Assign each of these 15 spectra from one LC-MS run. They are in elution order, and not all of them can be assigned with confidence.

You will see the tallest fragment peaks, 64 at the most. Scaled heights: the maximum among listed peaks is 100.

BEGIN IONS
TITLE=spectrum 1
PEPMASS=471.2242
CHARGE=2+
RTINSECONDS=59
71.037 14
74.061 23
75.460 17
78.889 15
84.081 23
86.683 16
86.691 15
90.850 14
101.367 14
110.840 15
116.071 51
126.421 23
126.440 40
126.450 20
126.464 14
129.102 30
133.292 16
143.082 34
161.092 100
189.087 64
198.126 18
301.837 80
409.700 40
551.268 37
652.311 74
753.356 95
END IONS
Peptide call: unknown

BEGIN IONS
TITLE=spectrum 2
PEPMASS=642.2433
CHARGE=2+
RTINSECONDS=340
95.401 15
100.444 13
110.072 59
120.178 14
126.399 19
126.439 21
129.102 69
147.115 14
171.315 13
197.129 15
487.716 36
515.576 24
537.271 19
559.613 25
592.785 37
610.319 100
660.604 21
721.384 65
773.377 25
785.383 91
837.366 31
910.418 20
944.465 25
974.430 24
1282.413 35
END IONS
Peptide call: none found

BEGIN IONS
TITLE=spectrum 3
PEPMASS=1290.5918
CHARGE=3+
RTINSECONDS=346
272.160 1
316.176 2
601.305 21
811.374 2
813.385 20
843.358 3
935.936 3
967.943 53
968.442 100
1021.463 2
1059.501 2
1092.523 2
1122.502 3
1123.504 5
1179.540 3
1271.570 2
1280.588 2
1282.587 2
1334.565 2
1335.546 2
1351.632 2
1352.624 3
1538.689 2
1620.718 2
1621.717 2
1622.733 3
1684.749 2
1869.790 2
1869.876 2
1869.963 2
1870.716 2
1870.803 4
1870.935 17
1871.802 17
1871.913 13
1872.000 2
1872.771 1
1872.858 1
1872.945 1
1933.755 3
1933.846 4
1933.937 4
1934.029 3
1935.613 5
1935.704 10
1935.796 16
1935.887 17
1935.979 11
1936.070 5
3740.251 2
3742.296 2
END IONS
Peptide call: none found

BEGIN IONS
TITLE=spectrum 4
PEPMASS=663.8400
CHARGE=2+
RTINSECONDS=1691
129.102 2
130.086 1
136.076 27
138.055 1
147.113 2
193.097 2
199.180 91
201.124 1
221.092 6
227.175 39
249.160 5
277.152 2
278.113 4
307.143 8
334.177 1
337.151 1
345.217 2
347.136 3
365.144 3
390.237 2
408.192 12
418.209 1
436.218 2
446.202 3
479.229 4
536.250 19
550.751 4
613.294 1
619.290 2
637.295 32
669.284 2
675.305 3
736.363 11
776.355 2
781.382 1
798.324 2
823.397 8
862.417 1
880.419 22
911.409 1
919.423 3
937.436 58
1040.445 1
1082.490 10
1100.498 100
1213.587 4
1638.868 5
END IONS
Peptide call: no confident match

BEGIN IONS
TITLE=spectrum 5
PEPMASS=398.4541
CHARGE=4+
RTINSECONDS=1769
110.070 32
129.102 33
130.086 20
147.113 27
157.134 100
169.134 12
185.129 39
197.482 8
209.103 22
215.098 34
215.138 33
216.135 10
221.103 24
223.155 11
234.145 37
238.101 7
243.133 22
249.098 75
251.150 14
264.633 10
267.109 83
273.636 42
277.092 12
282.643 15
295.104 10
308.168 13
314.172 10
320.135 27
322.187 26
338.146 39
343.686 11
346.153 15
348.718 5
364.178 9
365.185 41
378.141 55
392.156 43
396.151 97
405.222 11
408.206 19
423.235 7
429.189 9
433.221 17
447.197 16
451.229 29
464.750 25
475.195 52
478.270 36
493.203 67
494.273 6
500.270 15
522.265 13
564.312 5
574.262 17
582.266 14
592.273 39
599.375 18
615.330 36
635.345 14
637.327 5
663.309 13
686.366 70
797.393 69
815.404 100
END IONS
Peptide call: unassigned

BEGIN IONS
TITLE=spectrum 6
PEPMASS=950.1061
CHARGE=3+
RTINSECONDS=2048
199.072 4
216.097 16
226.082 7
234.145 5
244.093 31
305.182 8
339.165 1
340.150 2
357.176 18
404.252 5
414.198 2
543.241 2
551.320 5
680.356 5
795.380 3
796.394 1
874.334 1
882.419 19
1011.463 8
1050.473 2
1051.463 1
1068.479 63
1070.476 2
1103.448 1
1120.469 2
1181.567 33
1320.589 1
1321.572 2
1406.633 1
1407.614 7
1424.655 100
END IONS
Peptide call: none found

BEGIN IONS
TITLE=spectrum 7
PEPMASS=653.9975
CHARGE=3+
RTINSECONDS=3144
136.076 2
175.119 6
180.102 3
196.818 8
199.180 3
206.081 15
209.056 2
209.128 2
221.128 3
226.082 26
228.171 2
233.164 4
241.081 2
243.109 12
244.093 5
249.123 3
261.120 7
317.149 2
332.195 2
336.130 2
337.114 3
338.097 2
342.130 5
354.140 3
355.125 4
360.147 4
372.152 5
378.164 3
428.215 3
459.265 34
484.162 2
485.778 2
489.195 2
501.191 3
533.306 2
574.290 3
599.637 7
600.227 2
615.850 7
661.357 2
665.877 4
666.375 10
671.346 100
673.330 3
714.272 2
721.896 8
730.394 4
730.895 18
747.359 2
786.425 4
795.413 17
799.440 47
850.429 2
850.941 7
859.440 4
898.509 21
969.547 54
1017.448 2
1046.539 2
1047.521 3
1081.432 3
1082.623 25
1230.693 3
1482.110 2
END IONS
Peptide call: no confident match

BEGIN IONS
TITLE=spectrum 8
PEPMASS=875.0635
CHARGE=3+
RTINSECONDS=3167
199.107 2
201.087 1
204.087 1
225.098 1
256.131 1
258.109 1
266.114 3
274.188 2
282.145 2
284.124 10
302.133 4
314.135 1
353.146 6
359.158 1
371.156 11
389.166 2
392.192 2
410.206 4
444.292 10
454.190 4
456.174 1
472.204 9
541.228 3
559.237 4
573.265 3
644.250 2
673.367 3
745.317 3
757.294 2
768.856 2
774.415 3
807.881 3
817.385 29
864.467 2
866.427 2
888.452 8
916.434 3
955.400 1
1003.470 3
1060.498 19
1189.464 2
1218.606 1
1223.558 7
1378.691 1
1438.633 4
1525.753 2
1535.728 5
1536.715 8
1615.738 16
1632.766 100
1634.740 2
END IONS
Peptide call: not identified

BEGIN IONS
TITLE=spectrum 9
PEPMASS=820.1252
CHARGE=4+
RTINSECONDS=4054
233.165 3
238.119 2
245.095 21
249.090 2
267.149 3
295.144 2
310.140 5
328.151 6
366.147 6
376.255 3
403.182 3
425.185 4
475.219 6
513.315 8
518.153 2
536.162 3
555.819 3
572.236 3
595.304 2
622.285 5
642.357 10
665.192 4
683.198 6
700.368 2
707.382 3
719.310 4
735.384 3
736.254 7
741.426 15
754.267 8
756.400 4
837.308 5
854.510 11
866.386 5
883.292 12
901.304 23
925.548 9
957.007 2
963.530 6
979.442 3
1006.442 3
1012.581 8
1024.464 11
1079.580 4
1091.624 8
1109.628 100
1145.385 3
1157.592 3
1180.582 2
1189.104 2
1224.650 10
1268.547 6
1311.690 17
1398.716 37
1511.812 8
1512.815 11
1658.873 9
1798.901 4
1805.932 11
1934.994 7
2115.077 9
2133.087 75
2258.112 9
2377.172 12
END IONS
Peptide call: none found

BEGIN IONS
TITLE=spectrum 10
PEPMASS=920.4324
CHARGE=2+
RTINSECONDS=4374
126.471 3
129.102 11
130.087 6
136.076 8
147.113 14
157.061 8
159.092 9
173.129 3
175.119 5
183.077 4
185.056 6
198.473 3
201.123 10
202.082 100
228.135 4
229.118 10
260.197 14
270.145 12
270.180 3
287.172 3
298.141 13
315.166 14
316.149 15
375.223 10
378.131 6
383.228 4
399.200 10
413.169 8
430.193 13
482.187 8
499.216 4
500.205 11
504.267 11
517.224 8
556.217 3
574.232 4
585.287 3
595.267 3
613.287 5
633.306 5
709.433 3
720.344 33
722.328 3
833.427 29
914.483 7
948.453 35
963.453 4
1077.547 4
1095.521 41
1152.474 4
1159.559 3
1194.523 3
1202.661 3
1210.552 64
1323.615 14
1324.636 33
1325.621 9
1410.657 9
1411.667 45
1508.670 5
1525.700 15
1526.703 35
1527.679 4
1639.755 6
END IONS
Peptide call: none found

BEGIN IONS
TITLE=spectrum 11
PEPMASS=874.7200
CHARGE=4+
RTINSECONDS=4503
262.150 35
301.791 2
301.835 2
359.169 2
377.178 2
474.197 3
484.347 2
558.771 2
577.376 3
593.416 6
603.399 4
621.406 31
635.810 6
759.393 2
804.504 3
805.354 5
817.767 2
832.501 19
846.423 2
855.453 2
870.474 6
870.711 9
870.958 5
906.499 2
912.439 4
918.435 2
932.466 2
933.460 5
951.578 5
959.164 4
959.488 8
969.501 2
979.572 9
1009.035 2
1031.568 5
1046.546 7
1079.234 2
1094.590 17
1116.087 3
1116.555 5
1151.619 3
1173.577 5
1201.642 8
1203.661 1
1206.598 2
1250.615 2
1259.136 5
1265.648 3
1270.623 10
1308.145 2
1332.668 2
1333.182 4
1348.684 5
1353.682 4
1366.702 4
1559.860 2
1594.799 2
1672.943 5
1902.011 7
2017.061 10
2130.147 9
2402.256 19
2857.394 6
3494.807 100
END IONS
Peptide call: no reliable match

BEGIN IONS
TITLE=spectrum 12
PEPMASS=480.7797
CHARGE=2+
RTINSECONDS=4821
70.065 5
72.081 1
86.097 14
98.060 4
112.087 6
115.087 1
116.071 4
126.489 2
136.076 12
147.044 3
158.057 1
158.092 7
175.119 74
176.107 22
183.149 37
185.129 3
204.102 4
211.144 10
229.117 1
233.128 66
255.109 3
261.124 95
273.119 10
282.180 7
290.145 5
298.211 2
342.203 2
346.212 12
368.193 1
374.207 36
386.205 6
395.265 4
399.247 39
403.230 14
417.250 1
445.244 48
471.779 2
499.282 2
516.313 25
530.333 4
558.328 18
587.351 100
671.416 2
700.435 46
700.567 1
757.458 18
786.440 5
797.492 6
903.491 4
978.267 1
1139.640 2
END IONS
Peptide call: unassigned

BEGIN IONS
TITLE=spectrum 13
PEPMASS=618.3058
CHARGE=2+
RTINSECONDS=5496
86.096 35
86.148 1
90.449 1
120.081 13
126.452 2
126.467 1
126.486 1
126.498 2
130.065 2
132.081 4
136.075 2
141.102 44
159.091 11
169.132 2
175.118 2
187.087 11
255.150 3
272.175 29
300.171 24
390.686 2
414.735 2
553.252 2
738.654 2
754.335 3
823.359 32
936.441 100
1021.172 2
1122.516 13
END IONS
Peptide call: no confident match

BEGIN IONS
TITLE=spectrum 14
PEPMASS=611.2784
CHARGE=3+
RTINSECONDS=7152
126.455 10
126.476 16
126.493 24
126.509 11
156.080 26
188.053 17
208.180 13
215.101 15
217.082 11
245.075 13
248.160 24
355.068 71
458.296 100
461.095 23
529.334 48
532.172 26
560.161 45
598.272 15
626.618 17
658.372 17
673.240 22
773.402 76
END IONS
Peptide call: none found

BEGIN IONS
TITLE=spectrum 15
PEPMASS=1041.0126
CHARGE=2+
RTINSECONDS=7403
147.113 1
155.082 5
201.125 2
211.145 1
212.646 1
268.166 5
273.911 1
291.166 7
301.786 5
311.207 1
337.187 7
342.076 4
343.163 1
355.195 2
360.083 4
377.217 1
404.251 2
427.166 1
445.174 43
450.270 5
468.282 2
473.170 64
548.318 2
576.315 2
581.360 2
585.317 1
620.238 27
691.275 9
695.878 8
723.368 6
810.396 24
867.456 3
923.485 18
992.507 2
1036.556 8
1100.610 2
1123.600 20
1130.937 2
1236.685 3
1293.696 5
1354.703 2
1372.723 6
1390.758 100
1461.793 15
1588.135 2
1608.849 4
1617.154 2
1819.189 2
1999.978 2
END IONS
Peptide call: no reliable match

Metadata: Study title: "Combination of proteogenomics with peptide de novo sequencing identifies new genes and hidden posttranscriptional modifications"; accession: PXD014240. Species: Sordaria macrospora. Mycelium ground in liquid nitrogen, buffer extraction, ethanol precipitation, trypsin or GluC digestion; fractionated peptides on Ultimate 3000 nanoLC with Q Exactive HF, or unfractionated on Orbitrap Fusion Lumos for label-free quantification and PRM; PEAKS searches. Conditions of this sample: strain: R19027 (wild type); genotype: wild type; genome: PRJNA391581; material: mycelium; time: 7 days; medium: BMM liquid medium; method: trypsin digestion, pH 8. Digestion of the proteins employed trypsin.